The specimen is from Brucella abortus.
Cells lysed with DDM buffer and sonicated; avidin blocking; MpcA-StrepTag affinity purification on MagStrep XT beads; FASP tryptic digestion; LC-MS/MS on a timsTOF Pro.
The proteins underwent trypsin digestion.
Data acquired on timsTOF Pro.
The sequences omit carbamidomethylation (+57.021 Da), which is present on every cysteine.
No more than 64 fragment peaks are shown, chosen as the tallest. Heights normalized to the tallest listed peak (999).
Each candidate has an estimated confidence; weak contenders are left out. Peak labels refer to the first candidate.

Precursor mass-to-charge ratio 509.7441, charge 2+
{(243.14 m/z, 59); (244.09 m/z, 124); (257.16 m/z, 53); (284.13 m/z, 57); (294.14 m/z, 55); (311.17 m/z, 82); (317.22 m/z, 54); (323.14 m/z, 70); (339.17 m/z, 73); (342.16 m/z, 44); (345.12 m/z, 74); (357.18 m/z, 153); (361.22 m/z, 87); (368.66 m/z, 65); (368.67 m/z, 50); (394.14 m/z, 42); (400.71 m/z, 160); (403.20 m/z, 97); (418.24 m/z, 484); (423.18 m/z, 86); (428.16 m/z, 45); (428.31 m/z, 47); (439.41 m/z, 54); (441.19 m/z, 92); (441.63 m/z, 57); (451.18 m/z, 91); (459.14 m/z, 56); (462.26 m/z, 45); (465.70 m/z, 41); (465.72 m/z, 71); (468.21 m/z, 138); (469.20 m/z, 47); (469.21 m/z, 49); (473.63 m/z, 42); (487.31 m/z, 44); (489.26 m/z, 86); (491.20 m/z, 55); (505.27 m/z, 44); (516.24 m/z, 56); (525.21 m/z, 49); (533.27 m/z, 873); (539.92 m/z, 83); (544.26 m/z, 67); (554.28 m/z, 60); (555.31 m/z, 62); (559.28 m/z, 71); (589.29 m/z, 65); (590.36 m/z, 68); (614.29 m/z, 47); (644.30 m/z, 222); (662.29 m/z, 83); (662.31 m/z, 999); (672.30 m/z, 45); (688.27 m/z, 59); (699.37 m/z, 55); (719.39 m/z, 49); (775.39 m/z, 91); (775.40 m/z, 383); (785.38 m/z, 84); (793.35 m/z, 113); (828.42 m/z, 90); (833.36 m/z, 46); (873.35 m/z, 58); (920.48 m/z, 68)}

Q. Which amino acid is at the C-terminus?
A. Arginine [R].

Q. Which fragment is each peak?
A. 361.22 = y3 | 418.24 = y4 | 533.27 = y5 | 662.31 = y6 | 775.40 = y7 | 357.18 = b3 | 257.16 = y2-NH3 | 516.24 = y5-NH3 | 339.17 = b3-H2O | 468.21 = b4-H2O | 469.20 = b4-NH3 | 243.14 = internal LE

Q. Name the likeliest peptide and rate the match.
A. ENLEDGSVR, 0.99

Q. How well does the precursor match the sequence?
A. Theoretical m/z = 509.7436, thus error = +0.9 ppm.

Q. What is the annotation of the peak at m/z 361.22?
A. That's y3 at m/z 361.22, in other words the last 3 residues (SVR), charge 1+.

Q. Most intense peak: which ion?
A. m/z 662.31 corresponds to y6, i.e. the last 6 residues (EDGSVR), charge 1+.